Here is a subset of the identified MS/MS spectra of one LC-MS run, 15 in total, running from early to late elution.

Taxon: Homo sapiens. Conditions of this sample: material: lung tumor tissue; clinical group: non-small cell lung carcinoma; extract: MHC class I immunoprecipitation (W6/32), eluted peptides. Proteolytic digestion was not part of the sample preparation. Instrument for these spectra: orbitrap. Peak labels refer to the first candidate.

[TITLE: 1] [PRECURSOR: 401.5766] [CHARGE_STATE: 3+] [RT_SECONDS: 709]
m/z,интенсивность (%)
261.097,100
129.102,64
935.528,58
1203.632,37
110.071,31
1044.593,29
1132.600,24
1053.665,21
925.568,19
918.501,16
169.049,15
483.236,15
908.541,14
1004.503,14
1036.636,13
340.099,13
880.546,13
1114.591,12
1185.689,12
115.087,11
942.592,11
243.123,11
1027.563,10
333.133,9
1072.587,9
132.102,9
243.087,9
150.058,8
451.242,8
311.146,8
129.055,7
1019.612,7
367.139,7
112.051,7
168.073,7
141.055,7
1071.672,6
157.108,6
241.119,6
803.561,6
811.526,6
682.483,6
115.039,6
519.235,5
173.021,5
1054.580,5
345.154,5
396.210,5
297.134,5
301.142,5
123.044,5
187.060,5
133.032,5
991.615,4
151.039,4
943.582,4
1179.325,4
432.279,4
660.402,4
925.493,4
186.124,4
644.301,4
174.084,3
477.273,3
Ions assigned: 150.058 (y1), 157.108 (b2++), 682.483 (b5), 811.526 (b6), 925.568 (b7), 1053.665 (b8), 908.541 (b7-NH3), 1036.636 (b8-NH3)
Top hit: RRLKKENKM [90%]

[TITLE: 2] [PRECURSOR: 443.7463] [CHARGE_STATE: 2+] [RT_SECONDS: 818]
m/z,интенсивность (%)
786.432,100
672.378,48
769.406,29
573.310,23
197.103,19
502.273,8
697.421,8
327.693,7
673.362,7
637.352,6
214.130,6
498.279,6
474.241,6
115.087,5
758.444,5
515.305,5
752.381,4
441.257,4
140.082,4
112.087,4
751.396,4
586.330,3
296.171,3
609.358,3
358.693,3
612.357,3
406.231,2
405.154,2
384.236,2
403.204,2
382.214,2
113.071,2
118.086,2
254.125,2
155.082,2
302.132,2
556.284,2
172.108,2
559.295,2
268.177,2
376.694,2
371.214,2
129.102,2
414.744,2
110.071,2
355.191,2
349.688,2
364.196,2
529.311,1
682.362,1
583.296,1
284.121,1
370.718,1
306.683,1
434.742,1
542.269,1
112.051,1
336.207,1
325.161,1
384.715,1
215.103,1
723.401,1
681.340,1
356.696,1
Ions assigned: 118.086 (y1), 529.311 (y5), 586.330 (y6), 673.362 (y7), 214.130 (b2), 542.269 (b6), 349.688 (b7++), 769.406 (b8), 406.231 (y8-H2O++), 197.103 (b2-NH3), 681.340 (b7-NH3), 751.396 (b8-H2O), 752.381 (b8-NH3), 376.694 (b8-NH3++), 434.742 (prec-H2O++), 112.087 (immonium R-NH3)
Top hit: GRSGPSRAV [99%]
Probable second peptide in the scan: GRVAGGRNV (2+, m/z 443.25): 384.236 (b4), 441.257 (b5), 498.279 (b6), 502.273 (y5), 573.310 (y6), 672.378 (y7)

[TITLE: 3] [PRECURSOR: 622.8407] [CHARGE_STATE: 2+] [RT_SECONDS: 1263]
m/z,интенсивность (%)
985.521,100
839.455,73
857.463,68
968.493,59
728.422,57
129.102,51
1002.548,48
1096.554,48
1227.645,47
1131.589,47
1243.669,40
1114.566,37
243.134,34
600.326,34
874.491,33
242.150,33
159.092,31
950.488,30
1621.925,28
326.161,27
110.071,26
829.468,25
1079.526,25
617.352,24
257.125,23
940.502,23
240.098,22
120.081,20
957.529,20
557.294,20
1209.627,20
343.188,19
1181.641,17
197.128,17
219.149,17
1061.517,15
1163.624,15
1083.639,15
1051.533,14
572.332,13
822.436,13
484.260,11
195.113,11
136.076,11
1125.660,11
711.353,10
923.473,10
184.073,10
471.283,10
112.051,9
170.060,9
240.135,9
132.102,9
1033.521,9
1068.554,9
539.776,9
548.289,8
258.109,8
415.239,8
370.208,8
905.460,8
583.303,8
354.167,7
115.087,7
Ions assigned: 132.102 (y1), 343.188 (b2), 471.283 (b3), 600.326 (b4), 728.422 (b5), 857.463 (b6), 985.521 (b7), 557.294 (b8++), 242.150 (y2-H2O), 243.134 (y2-NH3), 370.208 (y3-H2O), 326.161 (b2-NH3), 583.303 (b4-NH3), 839.455 (b6-H2O), 968.493 (b7-NH3), 484.260 (b7-H2O++), 1096.554 (b8-NH3), 548.289 (b8-H2O++), 572.332 (a4), 829.468 (a6), 957.529 (a7), 240.098 (internal-EQ-H2O), 257.125 (internal-QQ), 258.109 (internal-EQ), 159.092 (immonium W)
Top hit: WRKEKEQQL [99%]

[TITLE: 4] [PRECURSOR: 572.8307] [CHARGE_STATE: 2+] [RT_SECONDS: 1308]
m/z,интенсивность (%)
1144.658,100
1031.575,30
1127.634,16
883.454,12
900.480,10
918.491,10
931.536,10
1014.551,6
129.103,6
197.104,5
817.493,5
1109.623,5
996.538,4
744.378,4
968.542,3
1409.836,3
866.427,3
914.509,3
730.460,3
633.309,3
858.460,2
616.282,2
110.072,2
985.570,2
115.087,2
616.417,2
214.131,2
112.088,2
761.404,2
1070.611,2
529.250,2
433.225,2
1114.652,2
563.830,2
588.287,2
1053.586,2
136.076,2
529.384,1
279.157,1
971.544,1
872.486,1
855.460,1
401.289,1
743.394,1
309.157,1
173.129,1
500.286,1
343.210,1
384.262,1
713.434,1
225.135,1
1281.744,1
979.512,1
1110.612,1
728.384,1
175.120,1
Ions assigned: 401.289 (y3), 529.384 (y4), 616.417 (y5), 730.460 (y6), 817.493 (y7), 931.536 (y8), 214.131 (b2), 529.250 (b5), 616.282 (b6), 744.378 (b7), 900.480 (b8), 384.262 (y3-NH3), 713.434 (y6-NH3), 914.509 (y8-NH3), 1070.611 (y9-NH3), 197.104 (b2-NH3), 883.454 (b8-NH3), 996.538 (b9-NH3), 588.287 (a6), 872.486 (a8), 563.830 (prec-H2O++), 1144.658 (prec), 112.088 (immonium R-NH3)
Top hit: GRNSNSKRLL [99%]

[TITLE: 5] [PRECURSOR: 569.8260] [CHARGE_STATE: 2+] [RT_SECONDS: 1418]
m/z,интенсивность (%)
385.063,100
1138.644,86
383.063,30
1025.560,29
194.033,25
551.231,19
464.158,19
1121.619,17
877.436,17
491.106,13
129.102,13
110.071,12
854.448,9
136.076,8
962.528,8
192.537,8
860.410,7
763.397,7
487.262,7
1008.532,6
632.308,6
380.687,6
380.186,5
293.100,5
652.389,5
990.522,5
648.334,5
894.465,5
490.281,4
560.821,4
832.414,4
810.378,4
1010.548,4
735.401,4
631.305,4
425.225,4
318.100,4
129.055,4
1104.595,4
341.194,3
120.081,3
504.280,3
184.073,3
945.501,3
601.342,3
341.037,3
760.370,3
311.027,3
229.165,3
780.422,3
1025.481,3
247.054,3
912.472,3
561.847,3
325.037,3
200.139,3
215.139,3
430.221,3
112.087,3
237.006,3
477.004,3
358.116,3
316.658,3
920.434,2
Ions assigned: 652.389 (y5), 854.448 (y7), 1010.548 (y8), 487.262 (b4), 780.422 (b6), 894.465 (b7), 504.280 (b8++), 763.397 (b6-NH3), 877.436 (b7-NH3), 990.522 (b8-NH3), 560.821 (prec-H2O++), 1138.644 (prec), 110.071 (immonium H), 112.087 (immonium R-NH3)
Top hit: KRSDRHNLL [90%]

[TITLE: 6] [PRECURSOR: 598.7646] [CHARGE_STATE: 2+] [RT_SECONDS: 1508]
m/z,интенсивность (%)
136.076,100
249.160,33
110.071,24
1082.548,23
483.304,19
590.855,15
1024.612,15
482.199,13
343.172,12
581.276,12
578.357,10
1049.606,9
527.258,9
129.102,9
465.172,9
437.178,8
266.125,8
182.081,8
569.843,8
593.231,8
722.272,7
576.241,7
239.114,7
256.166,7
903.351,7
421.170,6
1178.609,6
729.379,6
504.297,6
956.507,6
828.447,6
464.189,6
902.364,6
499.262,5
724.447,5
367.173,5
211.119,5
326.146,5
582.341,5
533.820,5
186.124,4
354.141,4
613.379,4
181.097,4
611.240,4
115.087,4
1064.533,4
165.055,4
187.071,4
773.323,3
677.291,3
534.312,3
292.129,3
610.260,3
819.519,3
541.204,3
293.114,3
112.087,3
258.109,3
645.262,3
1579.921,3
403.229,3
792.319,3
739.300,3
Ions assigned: 182.081 (y1), 576.241 (y4), 677.291 (y5), 792.319 (y6), 293.114 (y2-H2O), 421.170 (y3-H2O), 902.364 (y7-H2O), 903.351 (y7-NH3), 249.160 (a2), 354.141 (internal-DTH), 367.173 (internal-THQ), 482.199 (internal-QDTH), 110.071 (immonium H), 136.076 (immonium Y)
Top hit: LYQDTHQEY [99%]

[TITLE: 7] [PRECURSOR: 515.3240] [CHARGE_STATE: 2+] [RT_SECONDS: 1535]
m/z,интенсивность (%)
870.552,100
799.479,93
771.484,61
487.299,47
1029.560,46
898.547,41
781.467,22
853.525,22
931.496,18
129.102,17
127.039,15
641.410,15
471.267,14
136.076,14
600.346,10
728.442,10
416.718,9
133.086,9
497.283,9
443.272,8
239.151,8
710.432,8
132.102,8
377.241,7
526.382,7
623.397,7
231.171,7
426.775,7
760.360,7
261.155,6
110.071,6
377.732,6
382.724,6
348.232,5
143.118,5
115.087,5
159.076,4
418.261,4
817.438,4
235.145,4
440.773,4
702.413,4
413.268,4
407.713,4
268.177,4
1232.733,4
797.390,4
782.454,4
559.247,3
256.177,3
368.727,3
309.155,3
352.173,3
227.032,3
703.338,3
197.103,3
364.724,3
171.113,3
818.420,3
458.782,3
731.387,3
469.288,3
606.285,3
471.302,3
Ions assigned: 132.102 (y1), 231.171 (y2), 526.382 (b4), 641.410 (b5), 728.442 (b6), 364.724 (b6++), 799.479 (b7), 898.547 (b8), 268.177 (b2-NH3), 623.397 (b5-H2O), 710.432 (b6-H2O), 781.467 (b7-H2O), 782.454 (b7-NH3), 440.773 (b8-H2O++), 771.484 (a7), 870.552 (a8)
Top hit: KRLKDSAVL [99%]

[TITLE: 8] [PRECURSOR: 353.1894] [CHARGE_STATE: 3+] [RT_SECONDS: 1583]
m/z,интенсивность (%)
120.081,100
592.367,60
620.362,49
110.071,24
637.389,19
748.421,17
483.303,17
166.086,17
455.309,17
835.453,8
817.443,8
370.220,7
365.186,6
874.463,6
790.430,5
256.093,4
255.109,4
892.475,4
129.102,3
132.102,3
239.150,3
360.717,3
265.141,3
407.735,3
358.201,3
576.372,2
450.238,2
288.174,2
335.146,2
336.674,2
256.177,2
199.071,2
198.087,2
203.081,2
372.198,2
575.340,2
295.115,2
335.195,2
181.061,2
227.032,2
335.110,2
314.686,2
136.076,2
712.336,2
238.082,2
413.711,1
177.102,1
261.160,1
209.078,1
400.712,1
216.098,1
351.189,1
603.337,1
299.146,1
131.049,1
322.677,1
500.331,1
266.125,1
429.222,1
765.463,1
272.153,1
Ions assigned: 166.086 (y1), 256.177 (b2), 370.220 (b3), 483.303 (b4), 620.362 (b5), 748.421 (b6), 835.453 (b7), 892.475 (b8), 239.150 (b2-NH3), 120.081 (b2-NH3++), 177.102 (b3-NH3++), 603.337 (b5-NH3), 817.443 (b7-H2O), 874.463 (b8-H2O), 455.309 (a4), 592.367 (a5), 198.087 (internal-QS-H2O), 216.098 (internal-QS), 266.125 (internal-HQ), 110.071 (immonium H)
Top hit: VRNLHQSGF [99%]

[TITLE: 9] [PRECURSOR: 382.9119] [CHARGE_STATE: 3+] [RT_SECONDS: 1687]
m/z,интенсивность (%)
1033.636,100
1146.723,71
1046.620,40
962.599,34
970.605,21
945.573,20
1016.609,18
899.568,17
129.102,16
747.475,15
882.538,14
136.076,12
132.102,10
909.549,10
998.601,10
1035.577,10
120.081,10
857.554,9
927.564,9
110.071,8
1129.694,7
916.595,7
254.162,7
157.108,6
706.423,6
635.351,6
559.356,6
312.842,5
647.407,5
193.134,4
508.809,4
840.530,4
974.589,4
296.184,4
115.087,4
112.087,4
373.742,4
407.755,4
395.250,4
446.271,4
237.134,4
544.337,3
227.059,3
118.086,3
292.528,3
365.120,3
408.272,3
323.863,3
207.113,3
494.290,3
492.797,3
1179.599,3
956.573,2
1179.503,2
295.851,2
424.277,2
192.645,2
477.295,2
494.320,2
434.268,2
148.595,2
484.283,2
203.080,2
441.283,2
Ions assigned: 132.102 (y1), 446.271 (y4), 559.356 (y5), 706.423 (y6), 157.108 (b2++), 857.554 (b6), 296.184 (b2-NH3), 148.595 (b2-NH3++), 424.277 (b3-NH3), 840.530 (b6-NH3), 927.564 (b7-NH3), 998.601 (b8-NH3), 1146.723 (prec), 112.087 (immonium R-NH3), 120.081 (immonium F)
Top hit: RRKFLRSAL [90%]

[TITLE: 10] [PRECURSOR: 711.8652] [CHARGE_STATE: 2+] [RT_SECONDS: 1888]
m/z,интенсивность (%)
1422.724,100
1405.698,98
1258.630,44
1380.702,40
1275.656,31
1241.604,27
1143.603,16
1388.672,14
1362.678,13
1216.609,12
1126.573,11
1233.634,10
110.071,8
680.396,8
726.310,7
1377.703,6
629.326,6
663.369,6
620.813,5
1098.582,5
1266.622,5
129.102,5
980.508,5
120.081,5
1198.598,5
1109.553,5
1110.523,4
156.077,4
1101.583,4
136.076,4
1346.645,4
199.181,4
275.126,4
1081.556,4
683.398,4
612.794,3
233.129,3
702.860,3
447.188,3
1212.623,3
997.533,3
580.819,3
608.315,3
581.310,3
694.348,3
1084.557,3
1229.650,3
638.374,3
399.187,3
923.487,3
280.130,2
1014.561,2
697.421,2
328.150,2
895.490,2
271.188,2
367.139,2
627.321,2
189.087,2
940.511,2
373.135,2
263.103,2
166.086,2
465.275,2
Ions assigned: 166.086 (y1), 280.130 (y2), 726.310 (y6), 1110.523 (y9), 1266.622 (y10), 697.421 (b5), 1014.561 (b8), 1143.603 (b9), 629.326 (b10++), 263.103 (y2-NH3), 680.396 (b5-NH3), 940.511 (b7-NH3), 997.533 (b8-NH3), 1126.573 (b9-NH3), 620.813 (b10-NH3++), 702.860 (prec-H2O++), 1422.724 (prec), 120.081 (immonium F), 136.076 (immonium Y)
Top hit: RRRVEPYGENF [90%]

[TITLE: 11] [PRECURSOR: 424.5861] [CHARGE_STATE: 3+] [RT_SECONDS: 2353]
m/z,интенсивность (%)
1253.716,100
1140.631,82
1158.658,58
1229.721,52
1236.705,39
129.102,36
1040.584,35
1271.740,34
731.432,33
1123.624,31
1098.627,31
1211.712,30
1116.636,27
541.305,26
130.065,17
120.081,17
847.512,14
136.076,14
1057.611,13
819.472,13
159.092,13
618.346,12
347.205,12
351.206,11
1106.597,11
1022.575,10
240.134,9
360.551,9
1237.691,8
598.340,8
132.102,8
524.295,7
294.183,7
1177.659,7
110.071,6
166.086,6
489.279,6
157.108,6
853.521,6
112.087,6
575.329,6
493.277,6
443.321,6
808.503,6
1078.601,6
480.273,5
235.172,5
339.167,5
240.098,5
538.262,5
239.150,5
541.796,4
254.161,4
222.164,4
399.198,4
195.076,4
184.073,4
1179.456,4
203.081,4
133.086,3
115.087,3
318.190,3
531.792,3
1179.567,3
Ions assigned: 132.102 (y1), 575.329 (y4), 731.432 (y5), 480.273 (y7++), 157.108 (b2++), 853.521 (b6), 1098.627 (y8-NH3), 524.295 (b4-NH3), 1022.575 (b7-NH3), 1123.624 (b8-NH3), 1271.740 (prec), 112.087 (immonium R-NH3), 159.092 (immonium W)
Top hit: RRLDRRWTL [99%]

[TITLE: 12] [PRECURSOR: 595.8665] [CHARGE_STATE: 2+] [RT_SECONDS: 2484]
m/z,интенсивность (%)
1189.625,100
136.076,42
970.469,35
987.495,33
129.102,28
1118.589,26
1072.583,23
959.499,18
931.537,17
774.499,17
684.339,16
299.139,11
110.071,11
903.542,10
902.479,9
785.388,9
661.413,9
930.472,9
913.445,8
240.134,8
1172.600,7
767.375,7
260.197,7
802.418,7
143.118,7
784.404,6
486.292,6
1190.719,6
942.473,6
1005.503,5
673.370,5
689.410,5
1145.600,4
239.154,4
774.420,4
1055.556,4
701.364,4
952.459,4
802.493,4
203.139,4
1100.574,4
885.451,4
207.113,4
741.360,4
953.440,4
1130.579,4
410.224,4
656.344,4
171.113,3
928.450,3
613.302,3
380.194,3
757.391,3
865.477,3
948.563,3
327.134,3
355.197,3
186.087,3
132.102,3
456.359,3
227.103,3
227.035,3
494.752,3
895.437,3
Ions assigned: 132.102 (y1), 260.197 (y2), 689.410 (b5), 802.493 (b6), 931.537 (b7), 661.413 (a5), 774.499 (a6), 903.542 (a7), 1190.719 (prec), 136.076 (immonium Y)
Top hit: KRLQYLEKL [90%]

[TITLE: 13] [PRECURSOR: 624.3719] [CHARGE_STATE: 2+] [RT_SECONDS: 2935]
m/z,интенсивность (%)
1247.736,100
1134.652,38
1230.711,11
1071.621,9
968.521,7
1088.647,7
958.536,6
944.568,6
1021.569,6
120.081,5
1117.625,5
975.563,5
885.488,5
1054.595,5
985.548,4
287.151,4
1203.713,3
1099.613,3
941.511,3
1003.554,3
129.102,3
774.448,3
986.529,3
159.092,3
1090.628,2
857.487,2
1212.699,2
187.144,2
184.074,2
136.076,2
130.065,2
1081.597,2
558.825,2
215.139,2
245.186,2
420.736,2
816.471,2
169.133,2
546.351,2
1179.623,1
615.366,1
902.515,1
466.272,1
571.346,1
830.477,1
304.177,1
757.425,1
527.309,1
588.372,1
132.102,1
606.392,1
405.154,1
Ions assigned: 132.102 (y1), 245.186 (y2), 816.471 (y6), 944.568 (y7), 304.177 (b2), 588.372 (b4), 774.448 (b5), 902.515 (b6), 1003.554 (b7), 558.825 (b8++), 287.151 (b2-NH3), 571.346 (b4-NH3), 757.425 (b5-NH3), 885.488 (b6-NH3), 985.548 (b7-H2O), 986.529 (b7-NH3), 1099.613 (b8-NH3), 975.563 (a7), 615.366 (prec-H2O++), 1247.736 (prec), 120.081 (immonium F), 159.092 (immonium W)
Top hit: FRKRWQTLL [99%]

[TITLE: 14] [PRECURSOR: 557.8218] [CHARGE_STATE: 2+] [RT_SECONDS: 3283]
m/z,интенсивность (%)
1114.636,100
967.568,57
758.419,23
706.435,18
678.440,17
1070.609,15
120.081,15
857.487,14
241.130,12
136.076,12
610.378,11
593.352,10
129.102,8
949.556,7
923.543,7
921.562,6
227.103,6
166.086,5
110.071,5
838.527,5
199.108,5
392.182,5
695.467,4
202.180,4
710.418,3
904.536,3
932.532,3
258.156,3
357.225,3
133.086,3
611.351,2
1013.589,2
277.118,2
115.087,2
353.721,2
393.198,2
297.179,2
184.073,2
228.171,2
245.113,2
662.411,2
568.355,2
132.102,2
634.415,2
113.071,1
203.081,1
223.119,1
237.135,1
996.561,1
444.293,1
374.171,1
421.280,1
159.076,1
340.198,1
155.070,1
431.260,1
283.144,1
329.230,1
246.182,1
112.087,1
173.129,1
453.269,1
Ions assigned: 166.086 (y1), 392.182 (y3), 758.419 (y6), 857.487 (y7), 1013.589 (y8), 258.156 (b2), 357.225 (b3), 610.378 (b5), 949.556 (b8), 277.118 (y2-H2O), 374.171 (y3-H2O), 996.561 (y8-NH3), 241.130 (b2-NH3), 340.198 (b3-NH3), 593.352 (b5-NH3), 297.179 (b5-NH3++), 706.435 (b6-NH3), 353.721 (b6-NH3++), 932.532 (b8-NH3), 329.230 (a3), 921.562 (a8), 1114.636 (prec), 112.087 (immonium R-NH3), 120.081 (immonium F)
Top hit: TRVPRLPEF [99%]

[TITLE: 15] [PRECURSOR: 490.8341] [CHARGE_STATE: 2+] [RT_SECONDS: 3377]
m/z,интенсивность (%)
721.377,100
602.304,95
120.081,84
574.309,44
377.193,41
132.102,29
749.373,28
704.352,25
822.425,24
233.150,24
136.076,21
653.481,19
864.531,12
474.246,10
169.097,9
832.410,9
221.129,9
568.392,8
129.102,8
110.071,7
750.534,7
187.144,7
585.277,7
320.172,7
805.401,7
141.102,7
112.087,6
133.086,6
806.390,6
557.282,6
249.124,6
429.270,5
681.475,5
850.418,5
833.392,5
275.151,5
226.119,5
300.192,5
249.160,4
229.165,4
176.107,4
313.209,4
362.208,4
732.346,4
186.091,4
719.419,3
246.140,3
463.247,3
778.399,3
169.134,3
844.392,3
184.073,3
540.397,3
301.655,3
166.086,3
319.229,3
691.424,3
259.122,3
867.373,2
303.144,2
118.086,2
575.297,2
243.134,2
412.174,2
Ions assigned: 132.102 (y1), 300.192 (y3), 568.392 (b5), 681.475 (b6), 540.397 (a5), 653.481 (a6), 112.087 (immonium R-NH3)
Top hit: GRKILIPAL [85%]